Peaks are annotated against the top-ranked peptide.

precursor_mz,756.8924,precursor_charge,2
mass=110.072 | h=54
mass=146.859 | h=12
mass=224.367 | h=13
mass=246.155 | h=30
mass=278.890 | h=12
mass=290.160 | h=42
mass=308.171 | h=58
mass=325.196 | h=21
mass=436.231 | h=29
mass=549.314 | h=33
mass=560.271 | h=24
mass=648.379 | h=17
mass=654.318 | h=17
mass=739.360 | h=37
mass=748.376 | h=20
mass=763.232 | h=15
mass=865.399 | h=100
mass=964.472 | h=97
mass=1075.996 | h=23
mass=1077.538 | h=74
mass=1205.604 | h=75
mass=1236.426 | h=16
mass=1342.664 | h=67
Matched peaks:
- 246.155: y2
- 865.399: y8
- 964.472: y9
- 1077.538: y10
- 1205.604: y11
- 1342.664: y12
- 308.171: b3
- 436.231: b4
- 549.314: b5
- 648.379: b6
- 290.160: b3-H2O
- 748.376: p-NH3^2
- 110.072: Imm-H
ID: GLHQLVSNTETSAR [probable, 90%]
Theoretical neutral mass: 1511.7692 Da
Cleavages seen: 6 of 13
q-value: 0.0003

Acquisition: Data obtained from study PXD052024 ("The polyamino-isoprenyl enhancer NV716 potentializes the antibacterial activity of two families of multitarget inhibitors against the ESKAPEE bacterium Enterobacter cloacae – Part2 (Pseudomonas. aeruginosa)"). Origin (species): Pseudomonas aeruginosa BWHPSA046. The sample: strain: PAO1; material: total cell lysate; extract: streptavidin enrichment of desthiobiotin-clicked proteins. Proteins were proteolysed with trypsin. Data acquired on Q Exactive Plus. Processing: isotope clusters collapsed and converted to charge 1; other peaks left as measured.